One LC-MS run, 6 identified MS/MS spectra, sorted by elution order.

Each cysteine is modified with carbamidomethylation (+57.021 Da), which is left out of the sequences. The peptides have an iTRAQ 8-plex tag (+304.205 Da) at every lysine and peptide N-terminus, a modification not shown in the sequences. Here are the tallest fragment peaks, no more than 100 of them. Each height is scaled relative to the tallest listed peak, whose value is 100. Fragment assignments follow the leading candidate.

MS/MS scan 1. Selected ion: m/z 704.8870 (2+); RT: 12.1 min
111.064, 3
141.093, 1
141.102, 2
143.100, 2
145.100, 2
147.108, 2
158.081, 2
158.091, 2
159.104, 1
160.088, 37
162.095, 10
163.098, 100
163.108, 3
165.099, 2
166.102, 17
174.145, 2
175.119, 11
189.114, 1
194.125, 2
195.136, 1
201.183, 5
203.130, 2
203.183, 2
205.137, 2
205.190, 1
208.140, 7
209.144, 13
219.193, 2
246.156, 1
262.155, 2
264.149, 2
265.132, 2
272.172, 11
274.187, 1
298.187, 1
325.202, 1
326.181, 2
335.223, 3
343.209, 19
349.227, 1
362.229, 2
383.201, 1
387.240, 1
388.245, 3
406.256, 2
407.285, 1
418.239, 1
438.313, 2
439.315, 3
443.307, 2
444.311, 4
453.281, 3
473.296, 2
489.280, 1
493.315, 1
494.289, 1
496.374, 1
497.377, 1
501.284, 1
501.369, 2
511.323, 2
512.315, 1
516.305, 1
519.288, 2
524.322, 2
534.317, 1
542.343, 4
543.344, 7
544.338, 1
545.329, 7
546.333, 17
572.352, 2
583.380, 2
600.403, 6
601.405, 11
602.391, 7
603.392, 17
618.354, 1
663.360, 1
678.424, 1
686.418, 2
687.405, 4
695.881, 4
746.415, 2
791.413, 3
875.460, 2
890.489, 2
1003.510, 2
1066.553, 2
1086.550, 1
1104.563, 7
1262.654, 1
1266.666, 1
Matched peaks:
- y1 +R, 175.119
- y2 +V, 274.187
- y4 +GS, 418.239
- y5 +T, 519.288
- y6 +V, 618.354
- y7 +Q, 746.415
- y8 +E, 875.460
- y9 +Q, 1003.510
- b1 +T, 406.256
- b2 +Q, 534.317
- b3 +E, 663.360
- b4 +Q, 791.413
- b5 +V, 890.489
- y1-NH3, 158.091
- y3-H2O, 343.209
- y5-H2O, 501.284
- b2-H2O, 516.305
- p-H2O^2+, 695.881
Top hit: TQEQVTGSVR (confidence 90%)

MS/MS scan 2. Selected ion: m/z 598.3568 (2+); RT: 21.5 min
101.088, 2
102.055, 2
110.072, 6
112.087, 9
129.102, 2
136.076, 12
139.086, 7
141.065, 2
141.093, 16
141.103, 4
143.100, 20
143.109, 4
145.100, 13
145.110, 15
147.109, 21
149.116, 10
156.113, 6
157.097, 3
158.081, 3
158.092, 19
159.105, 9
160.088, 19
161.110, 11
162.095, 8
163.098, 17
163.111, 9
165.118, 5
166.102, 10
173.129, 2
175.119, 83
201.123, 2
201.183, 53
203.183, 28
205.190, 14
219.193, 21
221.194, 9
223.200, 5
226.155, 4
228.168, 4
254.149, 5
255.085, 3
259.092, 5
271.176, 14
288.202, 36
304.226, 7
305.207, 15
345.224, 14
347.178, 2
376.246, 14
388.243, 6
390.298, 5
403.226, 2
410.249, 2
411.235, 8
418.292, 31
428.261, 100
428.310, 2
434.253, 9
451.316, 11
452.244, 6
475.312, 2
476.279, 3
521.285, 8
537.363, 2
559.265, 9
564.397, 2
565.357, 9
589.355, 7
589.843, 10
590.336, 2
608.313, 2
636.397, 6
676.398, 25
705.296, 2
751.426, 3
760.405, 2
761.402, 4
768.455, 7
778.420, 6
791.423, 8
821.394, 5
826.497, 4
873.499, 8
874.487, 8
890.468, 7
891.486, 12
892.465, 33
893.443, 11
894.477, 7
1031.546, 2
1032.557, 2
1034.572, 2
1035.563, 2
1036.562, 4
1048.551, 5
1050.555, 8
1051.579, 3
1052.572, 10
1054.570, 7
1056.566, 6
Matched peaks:
- y1 +R, 175.119
- y2 +I, 288.202
- y3 +G, 345.224
- y7, 778.420
- b1 +L, 418.292
- b2 +F, 565.357
- b3 +A, 636.397
- y1-NH3, 158.092
- y2-NH3, 271.176
- y4-H2O, 428.261
- y7-H2O, 760.405
- y7-NH3, 761.402
- b6-NH3, 891.486
- a1, 390.298
- a2, 537.363
- p-H2O^2+, 589.355
- p-NH3^2+, 589.843
- imm. R-NH3, 112.087
Top hit: LFANTGIR (confidence 95%)

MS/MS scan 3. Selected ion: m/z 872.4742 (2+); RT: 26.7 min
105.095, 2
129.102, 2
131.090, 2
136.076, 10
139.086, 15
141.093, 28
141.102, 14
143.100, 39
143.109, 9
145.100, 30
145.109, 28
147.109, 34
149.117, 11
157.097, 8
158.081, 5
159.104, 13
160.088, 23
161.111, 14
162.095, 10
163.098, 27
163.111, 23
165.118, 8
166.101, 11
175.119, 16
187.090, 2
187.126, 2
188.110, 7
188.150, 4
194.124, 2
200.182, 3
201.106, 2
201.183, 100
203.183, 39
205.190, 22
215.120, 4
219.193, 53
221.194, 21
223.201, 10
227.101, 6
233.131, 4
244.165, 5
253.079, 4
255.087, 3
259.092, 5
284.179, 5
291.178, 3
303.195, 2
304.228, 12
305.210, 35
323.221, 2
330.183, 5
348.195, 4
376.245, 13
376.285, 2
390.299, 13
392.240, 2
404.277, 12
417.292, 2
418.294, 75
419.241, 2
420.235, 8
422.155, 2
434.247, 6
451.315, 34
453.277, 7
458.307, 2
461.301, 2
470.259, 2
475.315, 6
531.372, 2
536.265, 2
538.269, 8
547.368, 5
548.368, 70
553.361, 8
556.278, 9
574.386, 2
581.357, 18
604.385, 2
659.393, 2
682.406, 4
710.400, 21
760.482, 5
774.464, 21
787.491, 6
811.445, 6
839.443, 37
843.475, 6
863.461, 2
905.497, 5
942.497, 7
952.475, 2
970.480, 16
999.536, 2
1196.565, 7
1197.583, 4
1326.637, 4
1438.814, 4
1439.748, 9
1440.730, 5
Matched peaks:
- y1 +K, 451.315
- y2 +P, 548.368
- y4 +PE, 774.464
- y5 +M, 905.497
- y8 +YEE, 1326.637
- b1 +L, 418.294
- b2 +Y, 581.357
- b3 +E, 710.400
- b4 +E, 839.443
- b5 +M, 970.480
- b7 +PE, 1196.565
- y3-H2O, 659.393
- b5-H2O, 952.475
- a1, 390.299
- a2, 553.361
- a3, 682.406
- a4, 811.445
- p-H2O^2+, 863.461
- YEE internal, 422.155
- imm. Y, 136.076
- cleaved tag, 305.210
Top hit: LYEEMPEPK (confidence 99%)

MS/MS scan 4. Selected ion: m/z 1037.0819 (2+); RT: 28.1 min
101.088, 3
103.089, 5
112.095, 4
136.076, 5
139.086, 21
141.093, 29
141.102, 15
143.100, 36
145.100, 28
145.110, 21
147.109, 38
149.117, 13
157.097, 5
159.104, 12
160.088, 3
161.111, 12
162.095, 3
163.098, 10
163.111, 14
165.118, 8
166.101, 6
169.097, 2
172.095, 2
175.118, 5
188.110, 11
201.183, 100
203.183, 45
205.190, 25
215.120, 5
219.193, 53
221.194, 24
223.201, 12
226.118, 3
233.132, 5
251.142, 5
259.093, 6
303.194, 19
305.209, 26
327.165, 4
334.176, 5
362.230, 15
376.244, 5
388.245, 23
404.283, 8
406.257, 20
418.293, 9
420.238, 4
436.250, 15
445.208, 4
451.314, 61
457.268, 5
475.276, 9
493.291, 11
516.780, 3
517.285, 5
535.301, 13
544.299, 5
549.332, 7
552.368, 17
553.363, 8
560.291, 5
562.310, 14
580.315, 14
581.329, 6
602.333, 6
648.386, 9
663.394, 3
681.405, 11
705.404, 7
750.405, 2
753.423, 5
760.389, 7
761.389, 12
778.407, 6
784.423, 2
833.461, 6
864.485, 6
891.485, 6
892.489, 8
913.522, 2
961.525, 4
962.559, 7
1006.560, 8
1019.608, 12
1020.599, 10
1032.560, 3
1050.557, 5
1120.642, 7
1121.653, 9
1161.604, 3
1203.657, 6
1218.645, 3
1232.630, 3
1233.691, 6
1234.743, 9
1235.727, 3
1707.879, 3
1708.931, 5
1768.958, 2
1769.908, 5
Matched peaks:
- y1 +K, 451.314
- y5, 913.522
- b1 +T, 406.257
- b2 +E, 535.301
- b3 +L, 648.386
- b4 +G, 705.404
- b5 +Q, 833.461
- b6 +Q, 961.525
- b7 +A, 1032.560
- b2-H2O, 517.285
- imm. Y, 136.076
- cleaved tag, 305.209
Top hit: TELGQQAQAYVEK (confidence 90%)

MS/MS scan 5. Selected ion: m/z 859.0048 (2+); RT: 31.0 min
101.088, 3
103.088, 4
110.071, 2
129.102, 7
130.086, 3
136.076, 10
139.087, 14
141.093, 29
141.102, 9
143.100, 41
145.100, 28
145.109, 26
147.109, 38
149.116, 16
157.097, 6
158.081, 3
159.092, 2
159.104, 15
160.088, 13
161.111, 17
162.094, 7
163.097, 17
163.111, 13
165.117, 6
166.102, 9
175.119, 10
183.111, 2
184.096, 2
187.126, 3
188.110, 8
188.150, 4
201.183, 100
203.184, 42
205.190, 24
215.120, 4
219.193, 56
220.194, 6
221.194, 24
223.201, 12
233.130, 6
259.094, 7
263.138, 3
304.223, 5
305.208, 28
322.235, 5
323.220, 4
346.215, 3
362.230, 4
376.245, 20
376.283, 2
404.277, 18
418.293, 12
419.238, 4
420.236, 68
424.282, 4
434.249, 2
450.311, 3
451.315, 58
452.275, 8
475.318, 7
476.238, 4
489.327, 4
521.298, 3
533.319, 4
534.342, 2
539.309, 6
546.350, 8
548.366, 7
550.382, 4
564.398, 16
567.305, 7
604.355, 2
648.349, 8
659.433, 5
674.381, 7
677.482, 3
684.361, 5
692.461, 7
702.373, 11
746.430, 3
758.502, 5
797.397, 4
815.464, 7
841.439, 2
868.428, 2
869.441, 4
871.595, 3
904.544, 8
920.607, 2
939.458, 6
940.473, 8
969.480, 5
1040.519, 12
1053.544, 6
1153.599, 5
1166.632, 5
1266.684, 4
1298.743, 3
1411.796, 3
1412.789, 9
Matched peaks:
- y1 +K, 451.315
- y2 +L, 564.398
- y3 +I, 677.482
- y6 +TAA, 920.607
- b1 +D, 420.236
- b2 +F, 567.305
- b4 +TE, 797.397
- b6 +TA, 969.480
- b7 +A, 1040.519
- b8 +I, 1153.599
- b9 +L, 1266.684
- a2, 539.309
Top hit: DFTETAAILK (confidence 99%)

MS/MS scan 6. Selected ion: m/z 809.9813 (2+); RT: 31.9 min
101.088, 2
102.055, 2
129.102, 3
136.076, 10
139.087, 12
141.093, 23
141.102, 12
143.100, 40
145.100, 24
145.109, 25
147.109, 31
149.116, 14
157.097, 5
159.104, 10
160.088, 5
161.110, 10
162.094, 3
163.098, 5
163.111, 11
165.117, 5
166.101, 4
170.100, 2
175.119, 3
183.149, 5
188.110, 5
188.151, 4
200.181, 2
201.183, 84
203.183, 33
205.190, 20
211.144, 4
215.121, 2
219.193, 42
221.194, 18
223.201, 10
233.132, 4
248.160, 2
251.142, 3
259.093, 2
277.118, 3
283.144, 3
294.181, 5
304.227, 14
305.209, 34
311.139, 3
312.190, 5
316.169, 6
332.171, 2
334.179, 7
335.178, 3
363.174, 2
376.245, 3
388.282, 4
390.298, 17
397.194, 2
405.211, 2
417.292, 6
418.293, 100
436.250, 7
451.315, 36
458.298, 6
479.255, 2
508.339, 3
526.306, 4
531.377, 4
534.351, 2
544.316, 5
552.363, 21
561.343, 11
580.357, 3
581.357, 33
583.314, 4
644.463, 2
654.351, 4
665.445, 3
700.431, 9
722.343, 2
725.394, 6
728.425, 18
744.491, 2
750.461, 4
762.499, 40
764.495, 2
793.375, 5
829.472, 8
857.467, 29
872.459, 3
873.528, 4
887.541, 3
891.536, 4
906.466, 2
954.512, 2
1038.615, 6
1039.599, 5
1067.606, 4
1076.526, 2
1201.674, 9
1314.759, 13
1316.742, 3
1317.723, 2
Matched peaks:
- y1 +K, 451.315
- y2 +T, 552.363
- y3 +L, 665.445
- y4 +P, 762.499
- y5 +E, 891.536
- y6 +F, 1038.615
- y7 +Y, 1201.674
- b1 +L, 418.293
- b2 +Y, 581.357
- b3 +F, 728.425
- b4 +E, 857.467
- b5 +P, 954.512
- b6 +L, 1067.606
- y2-H2O, 534.351
- y4-H2O, 744.491
- y5-H2O, 873.528
- a1, 390.298
- a3, 700.431
- a4, 829.472
- PLT-H2O internal, 294.181
- PLT internal, 312.190
- imm. E, 102.055
- imm. Y, 136.076
- cleaved tag, 305.209
Top hit: LYFEPLTK (confidence 99%)

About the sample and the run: This sample is of Microcystis aeruginosa origin. The study asks how phosphorus limitation changes the proteome of the bloom-forming cyanobacterium Microcystis aeruginosa FACHB-905 and its microcystin production. Cultures were grown for 7 days at 5.4, 0.054 or 0 mg/L phosphorus, and biological replicates were combined in one 8-plex iTRAQ experiment. The runs are the 15 SCX fractions of that single labelled mixture. Experimental condition: strain: FACHB-905; material: cells; medium: BG-11 with varied phosphorus; time: 7 days; mixed conditions: phosphorus 5.4 mg/L (2 replicates), 0.054 mg/L (3 replicates), 0 mg/L (3 replicates); fraction: SCX fraction 5. Protein digestion was performed with trypsin. Spectra were recorded on Q Exactive HF using HCD fragmentation.